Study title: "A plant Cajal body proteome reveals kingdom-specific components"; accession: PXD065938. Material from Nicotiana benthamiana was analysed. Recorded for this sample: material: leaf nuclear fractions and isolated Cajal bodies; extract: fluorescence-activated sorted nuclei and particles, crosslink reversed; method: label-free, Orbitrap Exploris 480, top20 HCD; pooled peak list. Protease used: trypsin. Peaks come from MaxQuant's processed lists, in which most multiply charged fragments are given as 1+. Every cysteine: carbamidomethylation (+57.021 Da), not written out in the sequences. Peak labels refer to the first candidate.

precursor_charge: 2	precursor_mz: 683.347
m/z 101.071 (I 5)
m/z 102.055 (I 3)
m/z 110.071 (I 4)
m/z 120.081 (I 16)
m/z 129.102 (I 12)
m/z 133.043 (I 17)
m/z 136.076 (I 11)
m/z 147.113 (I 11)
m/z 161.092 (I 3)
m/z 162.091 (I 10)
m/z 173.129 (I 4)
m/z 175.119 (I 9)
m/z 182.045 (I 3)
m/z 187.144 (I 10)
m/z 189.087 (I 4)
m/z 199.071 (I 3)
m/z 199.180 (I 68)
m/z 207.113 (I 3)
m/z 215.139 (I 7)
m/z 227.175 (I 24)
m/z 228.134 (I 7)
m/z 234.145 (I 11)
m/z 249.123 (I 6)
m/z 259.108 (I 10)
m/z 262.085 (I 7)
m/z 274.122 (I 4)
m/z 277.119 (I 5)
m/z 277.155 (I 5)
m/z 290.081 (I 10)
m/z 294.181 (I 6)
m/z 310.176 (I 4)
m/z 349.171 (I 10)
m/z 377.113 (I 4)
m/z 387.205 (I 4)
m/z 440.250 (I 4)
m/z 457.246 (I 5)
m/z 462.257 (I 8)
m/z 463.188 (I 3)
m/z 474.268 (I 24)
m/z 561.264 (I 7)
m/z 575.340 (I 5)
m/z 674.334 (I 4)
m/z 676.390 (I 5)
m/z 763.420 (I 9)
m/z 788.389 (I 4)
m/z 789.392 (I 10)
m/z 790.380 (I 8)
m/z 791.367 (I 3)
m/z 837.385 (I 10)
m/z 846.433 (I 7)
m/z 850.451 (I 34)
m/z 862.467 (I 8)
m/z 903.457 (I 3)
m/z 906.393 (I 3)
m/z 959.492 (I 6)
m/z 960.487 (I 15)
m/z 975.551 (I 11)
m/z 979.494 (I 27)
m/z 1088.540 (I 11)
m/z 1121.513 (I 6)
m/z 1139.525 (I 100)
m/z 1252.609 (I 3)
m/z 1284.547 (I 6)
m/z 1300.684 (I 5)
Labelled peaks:
- y1+ +K, 147.11
- y2+ +S, 234.15
- y3+ +D, 349.17
- y4+ +L, 462.26
- y5+ +L, 575.34
- y6+ +T, 676.39
- y7+ +S, 763.42
- y8+ +S, 850.45
- y9+ +E, 979.49
- y10+ +C, 1139.53
- y11+ +I, 1252.61
- b2+ +LI, 227.18
- b3+ +C, 387.21
- b7+, 791.37
- y1-H2O+, 129.10
- y10-H2O+, 1121.51
- y10-H2O++, 561.26
- a2+, 199.18
- int(ST-CO), 161.09
- int(TL-CO), 187.14
- int(ST), 189.09
- int(TL), 215.14
- int(CE-CO), 262.09
- int(IC), 274.12
- int(CE), 290.08
- int(CES), 377.11
- imm E, 102.06
- imm C(cam), 133.04
Rank 1: LICESSTLLDSK
ID confidence: confident
Theoretical neutral mass: 1364.6857 Da | Matched intensity: 62% | Bond coverage: 11 of 11 | Measured neutral mass: 1364.679 Da | Residues the ladder does not order: none